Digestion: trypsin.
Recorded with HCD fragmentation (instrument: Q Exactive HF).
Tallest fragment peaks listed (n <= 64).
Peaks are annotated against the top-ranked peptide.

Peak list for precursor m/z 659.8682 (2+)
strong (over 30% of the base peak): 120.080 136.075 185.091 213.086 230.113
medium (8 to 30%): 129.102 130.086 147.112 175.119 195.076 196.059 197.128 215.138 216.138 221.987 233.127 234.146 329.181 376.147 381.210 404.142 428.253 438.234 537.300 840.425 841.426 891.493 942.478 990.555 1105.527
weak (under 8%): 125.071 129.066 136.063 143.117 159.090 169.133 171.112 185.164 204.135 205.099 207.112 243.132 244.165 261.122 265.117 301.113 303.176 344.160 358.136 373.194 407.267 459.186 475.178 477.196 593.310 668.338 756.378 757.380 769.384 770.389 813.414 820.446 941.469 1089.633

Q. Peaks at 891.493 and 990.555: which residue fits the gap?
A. Delta = 99.062; match: valine (V) (residue mass 99.068).

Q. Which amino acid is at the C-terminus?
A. Lysine (K)

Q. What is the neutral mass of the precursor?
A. It is 1317.722 Da, since (m/z − 1.00728) × 2 gives that value.

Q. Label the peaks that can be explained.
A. 147.11 y1, 407.27 y3, 820.45 y7, 891.49 y8, 990.56 y9, 1089.63 y10, 230.11 b2, 329.18 b3, 428.25 b4, 129.10 y1-H2O, 130.09 y1-NH3, 213.09 b2-NH3, 301.11 internal GEN, 120.08 F immonium

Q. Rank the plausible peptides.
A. TQVVAGENIFIK (99%)
Probable co-eluting peptide: DPYTATMVGFSK, charge 2, m/z 658.81; its peaks: 234.15 y2, 376.15 b3, 381.21 y3, 438.23 y4, 477.20 b4, 537.30 y5, 668.34 y6, 769.38 y7, 840.43 y8, 941.47 y9